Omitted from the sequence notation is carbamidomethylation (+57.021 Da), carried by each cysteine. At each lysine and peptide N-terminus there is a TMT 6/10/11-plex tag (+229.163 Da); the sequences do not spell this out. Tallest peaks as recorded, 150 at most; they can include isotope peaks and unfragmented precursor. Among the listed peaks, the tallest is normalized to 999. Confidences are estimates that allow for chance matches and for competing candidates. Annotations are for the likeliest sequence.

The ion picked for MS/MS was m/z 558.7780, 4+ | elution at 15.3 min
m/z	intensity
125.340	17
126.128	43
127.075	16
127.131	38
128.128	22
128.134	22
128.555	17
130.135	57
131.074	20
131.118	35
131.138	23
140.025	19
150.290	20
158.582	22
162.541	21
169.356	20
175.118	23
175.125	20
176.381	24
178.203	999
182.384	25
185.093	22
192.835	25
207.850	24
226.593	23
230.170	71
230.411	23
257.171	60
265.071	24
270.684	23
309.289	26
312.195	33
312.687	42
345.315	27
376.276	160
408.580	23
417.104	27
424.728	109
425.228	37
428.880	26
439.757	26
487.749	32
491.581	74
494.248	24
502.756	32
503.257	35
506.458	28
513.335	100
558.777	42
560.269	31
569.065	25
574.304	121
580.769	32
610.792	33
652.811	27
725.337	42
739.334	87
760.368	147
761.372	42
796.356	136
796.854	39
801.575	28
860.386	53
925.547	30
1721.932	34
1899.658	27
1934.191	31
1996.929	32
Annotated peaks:
mz,ion
376.276,y1
513.335,y2
257.171,y2++
491.581,y10+++
574.304,b3
760.368,b5
580.769,b8++
739.334,b11++
796.356,b12++
860.386,b13++
312.687,y3-NH3++
558.777,parent++++
230.170,tag ion
126.128,reporter
127.131,reporter
128.128,reporter
128.134,reporter
130.135,reporter
131.138,reporter
761.372,b5 isotope
796.854,b12++ isotope
Call: TQDADERDSTENQHK
Confidence: confident
Other contenders: n/a
Cleavages seen: 7 of 14
Organism: Mus musculus

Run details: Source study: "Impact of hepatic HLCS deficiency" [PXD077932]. Sample organism: Mus musculus. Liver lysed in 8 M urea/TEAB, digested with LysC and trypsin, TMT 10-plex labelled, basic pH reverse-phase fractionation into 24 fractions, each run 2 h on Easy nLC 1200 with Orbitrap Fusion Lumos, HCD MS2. Experimental condition: run type: fraction series; material: liver; genotype: Hlcs floxed; time: 24 h fasted; tmt mix: eGFP-injected control and iCre-injected Hlcs liver knockout; fraction: 4. The peptides result from digestion with trypsin. Instrument and fragmentation method: Orbitrap Fusion Lumos, HCD.